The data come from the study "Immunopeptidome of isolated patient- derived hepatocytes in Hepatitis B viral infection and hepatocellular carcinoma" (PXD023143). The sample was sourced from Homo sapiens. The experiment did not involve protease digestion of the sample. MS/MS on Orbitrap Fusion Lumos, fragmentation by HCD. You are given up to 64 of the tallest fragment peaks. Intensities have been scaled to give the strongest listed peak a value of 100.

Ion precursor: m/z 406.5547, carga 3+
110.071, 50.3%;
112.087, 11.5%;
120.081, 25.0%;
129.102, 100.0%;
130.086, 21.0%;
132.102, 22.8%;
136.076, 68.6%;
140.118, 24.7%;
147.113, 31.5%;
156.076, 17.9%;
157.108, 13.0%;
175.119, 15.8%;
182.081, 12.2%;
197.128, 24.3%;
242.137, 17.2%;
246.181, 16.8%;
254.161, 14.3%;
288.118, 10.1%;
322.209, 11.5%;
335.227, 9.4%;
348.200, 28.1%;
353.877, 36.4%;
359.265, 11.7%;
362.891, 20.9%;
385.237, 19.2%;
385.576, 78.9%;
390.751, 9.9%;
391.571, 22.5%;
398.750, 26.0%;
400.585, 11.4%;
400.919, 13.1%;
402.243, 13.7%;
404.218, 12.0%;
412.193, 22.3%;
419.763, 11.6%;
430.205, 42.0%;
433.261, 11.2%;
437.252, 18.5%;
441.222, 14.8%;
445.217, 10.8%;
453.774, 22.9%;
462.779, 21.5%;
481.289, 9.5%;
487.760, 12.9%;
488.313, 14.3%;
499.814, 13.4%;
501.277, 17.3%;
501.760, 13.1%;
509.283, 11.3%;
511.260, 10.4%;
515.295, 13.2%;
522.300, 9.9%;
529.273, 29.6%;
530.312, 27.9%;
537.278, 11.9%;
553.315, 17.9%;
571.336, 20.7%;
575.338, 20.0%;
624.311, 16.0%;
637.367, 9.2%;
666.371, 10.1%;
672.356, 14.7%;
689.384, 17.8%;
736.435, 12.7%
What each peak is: 147.113 y1+, 246.181 y2+, 359.265 y3+, 488.313 y4+, 575.338 y5+, 689.384 y6+, 430.205 b4+, 529.273 b5+, 129.102 y1-H2O+, 130.086 y1-NH3+, 672.356 y6-NH3+, 412.193 b4-H2O+, 511.260 b5-H2O+, 501.277 a5+, 112.087 imm. R-NH3
Hits: {"ERSGVNSELVK": 0.99}
Modified residues: none
Matched intensity: 29%
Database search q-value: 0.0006
Source protein: Protein DEK (DEK, P35659)
Precursor neutral mass: 1216.642 Da